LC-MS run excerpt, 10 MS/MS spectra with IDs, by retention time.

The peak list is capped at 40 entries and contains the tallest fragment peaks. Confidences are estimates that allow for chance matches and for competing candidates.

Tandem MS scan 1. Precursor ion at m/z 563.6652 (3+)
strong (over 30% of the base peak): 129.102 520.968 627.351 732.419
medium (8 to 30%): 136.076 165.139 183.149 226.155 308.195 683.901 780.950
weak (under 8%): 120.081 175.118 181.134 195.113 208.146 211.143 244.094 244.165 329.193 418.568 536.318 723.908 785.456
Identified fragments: y1 (175.118) | y3 (329.193) | y11++ (627.351) | y12++ (683.901) | y13++ (732.419) | y14++ (780.950) | y14+++ (520.968) | b2 (226.155) | y13-NH3++ (723.908) | b2-H2O (208.146) | internal-PL-CO (183.149) | internal-PP (195.113) | internal-PL (211.143) | internal-PPL (308.195)
Peptide: KPPLPTNIEITRPGR, 0.90
Cleavages seen: 6 of 14

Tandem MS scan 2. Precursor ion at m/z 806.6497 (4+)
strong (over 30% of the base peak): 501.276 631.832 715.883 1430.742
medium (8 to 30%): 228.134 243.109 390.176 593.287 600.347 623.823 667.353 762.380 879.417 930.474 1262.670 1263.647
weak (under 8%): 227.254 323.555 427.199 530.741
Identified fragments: y4 (501.276) | y5 (600.347) | y11 (1262.670) | y11++ (631.832) | y12++ (667.353) | y13 (1430.742) | y13++ (715.883) | b2 (228.134) | b5 (593.287) | b8 (879.417) | internal-NQ (243.109) | internal-FNQ (390.176)
Peptide: LNMPHATNPNNTFNQVPAPSLNNHVPTQR, 0.90
Cleavages seen: 8 of 28

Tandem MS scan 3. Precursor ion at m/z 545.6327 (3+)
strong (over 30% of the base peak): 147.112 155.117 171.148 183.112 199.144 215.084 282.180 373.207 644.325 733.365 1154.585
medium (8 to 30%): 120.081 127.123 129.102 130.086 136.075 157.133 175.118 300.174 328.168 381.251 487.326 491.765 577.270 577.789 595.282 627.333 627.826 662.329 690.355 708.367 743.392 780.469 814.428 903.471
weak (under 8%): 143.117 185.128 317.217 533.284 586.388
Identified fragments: y1 (147.112) | y3 (373.207) | y6 (644.325) | y7 (743.392) | y8 (814.428) | b6 (595.282) | b7 (708.367) | y1-H2O (129.102) | y1-NH3 (130.086) | b6-H2O (577.270) | b7-H2O (690.355)
Peptide: HEAVASILAVGVDPEK, 0.90
Cleavages seen: 7 of 15

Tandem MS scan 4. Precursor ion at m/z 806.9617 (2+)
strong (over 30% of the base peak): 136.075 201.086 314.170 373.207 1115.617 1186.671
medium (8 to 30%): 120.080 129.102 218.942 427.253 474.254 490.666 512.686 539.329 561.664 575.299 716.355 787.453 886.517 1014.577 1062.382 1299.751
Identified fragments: y3 (373.207) | y4 (474.254) | y5 (575.299) | y7 (787.453) | y8 (886.517) | y9 (1014.577) | y10 (1115.617) | y11 (1186.671) | y12 (1299.751) | b2 (201.086) | b3 (314.170) | b4 (427.253) | y1-H2O (129.102)
Peptide: AEILATQVIVTTPEK, 0.99
Cleavages seen: 10 of 14

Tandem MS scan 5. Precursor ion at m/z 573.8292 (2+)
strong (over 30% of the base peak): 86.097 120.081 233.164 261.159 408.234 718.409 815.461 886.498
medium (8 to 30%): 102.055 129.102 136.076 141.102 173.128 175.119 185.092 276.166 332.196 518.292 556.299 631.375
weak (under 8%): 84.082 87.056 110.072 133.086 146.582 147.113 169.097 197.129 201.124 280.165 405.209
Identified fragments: y1 (175.119) | y2 (276.166) | y3 (405.209) | y4 (518.292) | y5 (631.375) | y6 (718.409) | y7 (815.461) | y7++ (408.234) | y8 (886.498) | b2 (261.159) | b3 (332.196) | a2 (233.164) | internal-AP-CO (141.102) | internal-AP (169.097) | internal-SI-CO (173.128) | internal-PS (185.092) | internal-SI (201.124) | immonium L/I (86.097) | immonium E (102.055) | immonium F (120.081)
Peptide: FLAPSILETR, 0.99
Cleavages seen: 8 of 9

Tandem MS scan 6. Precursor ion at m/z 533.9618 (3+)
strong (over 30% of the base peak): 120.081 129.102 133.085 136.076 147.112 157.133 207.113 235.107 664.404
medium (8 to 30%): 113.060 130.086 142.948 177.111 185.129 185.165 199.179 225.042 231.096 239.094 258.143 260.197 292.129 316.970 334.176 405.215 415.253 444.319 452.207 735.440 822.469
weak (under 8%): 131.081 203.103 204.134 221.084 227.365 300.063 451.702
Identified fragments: y1 (147.112) | y2 (260.197) | y4 (444.319) | y6 (664.404) | y7 (735.440) | y8 (822.469) | b2 (235.107) | b3 (334.176) | y1-H2O (129.102) | y1-NH3 (130.086) | a2 (207.113) | internal-AL-CO (157.133) | internal-AL (185.129) | internal-TE-CO (203.103) | internal-TE (231.096) | internal-AGY (292.129) | internal-GYAL (405.215) | immonium Y (136.076)
Peptide: AYVLTETSAGYALLK, 0.99
Cleavages seen: 8 of 14

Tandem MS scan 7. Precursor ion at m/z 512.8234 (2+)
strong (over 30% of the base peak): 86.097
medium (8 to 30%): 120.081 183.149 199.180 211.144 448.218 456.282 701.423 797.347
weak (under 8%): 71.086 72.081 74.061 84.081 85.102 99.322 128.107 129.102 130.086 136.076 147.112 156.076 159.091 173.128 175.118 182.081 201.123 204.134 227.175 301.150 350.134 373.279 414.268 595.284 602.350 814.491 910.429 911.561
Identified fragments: y1 (147.112) | y3 (373.279) | y5 (602.350) | y6 (701.423) | y7 (814.491) | y8 (911.561) | y8++ (456.282) | b2 (211.144) | y1-H2O (129.102) | y1-NH3 (130.086) | a2 (183.149) | internal-LL-CO (199.180) | internal-LL (227.175) | immonium V (72.081) | immonium K-NH3 (84.081) | immonium L/I (86.097)
Peptide: LPIVNDLLK, 0.99
Cleavages seen: 6 of 8

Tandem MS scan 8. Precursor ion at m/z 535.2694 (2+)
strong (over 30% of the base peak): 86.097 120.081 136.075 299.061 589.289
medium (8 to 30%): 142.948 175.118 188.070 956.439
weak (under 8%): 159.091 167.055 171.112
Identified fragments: y1 (175.118) | y4 (589.289) | y7 (956.439) | b2 (171.112) | immonium L/I (86.097) | immonium F (120.081) | immonium Y (136.075) | immonium W (159.091)
Peptide: LGFYPWMR, 0.98
Cleavages seen: 4 of 7

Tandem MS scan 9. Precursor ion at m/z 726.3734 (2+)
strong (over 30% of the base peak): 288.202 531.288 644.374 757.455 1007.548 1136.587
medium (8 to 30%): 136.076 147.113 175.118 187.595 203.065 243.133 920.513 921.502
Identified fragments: y1 (175.118) | y2 (288.202) | y4 (531.288) | y5 (644.374) | y6 (757.455) | y7 (920.513) | y8 (1007.548) | y9 (1136.587) | b2 (203.065) | internal-IE (243.133) | immonium Y (136.076)
Peptide: SDIESYLIQDLR, 0.99
Cleavages seen: 9 of 11

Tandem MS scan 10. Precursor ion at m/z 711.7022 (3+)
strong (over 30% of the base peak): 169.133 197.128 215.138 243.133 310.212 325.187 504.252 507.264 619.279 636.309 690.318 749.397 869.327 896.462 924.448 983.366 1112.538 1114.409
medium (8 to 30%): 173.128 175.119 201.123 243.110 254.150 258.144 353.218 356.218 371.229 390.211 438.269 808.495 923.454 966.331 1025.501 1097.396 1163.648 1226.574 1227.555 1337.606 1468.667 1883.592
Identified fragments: y1 (175.119) | y4 (507.264) | y5 (636.309) | y6 (749.397) | y7 (896.462) | y8 (1025.501) | y9 (1112.538) | y10 (1226.574) | y12 (1468.667) | b2 (243.133) | b3 (356.218) | y5-NH3 (619.279) | y8-H2O++ (504.252) | y11-NH3 (1337.606) | a2 (215.138) | internal-PV-CO (169.133) | internal-PV (197.128) | internal-NQ (243.110) | internal-IPV (310.212)
Peptide: ELIPVINQNSEFLEANFR, 0.99
Cleavages seen: 11 of 17

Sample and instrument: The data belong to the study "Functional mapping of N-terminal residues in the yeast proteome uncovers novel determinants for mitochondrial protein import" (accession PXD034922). The sample is from Saccharomyces cerevisiae. Sample conditions: strain: BY4741; material: cells; genotype: ARD1-protein A tagged; treatment: bait Ard1p (NatA); extract: IgG affinity purification of translating ribosomes (sel-TRAP). Protease: trypsin. The fragmentation method was HCD, and the measurements were made on Q Exactive.